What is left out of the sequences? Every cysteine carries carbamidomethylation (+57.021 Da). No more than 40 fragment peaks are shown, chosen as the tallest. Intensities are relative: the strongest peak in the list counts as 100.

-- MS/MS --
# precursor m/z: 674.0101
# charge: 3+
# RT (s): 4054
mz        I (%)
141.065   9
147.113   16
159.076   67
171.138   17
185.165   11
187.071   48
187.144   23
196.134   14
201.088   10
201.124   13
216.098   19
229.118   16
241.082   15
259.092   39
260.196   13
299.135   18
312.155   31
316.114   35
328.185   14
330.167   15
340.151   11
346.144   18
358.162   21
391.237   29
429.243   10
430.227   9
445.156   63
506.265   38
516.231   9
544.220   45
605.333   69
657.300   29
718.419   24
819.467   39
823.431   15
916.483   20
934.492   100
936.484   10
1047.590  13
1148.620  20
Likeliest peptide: DAEEVISQTIDTIVDMIK
Match probability: 99%
Theoretical neutral mass: 2019.0082 Da; Precursor error: +0.1 ppm; Intensity explained: 86%; Backbone bonds with an ion: 14 of 17; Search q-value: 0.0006; Taxon: Mus musculus; Precursor neutral mass: 2019.008 Da; Residues whose order the peaks leave open: D1-A2, S7-Q8, T9-I10
Marked peaks: 147.113 is y_1, 159.076 is a_2, 187.071 is b_2, 201.088 is internal AE, 201.124 is internal IS, 216.098 is internal SQ, 229.118 is internal EV, 241.082 is internal EE-H2O, 259.092 is internal EE, 260.196 is y_2, 312.155 is internal TID-H2O, 316.114 is b_3, 328.185 is internal IVD, 330.167 is internal TID, 340.151 is internal EEV-H2O, 346.144 is internal VDM, 358.162 is internal EEV, 391.237 is y_3, 430.227 is internal ISQT, 445.156 is b_4, 506.265 is y_4, 516.231 is a_5, 544.220 is b_5, 605.333 is y_5, 657.300 is b_6, 718.419 is y_6, 819.467 is y_7, 916.483 is y_8-H2O, 934.492 is y_8, 1148.620 is y_10

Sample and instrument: Material from Mus musculus was analysed. Recorded for this sample: strain: C57BL/6; material: knee joint cartilage; health: osteoarthritis (anterior cruciate ligament transection). enzyme=trypsin. Which instrument? Q Exactive HF.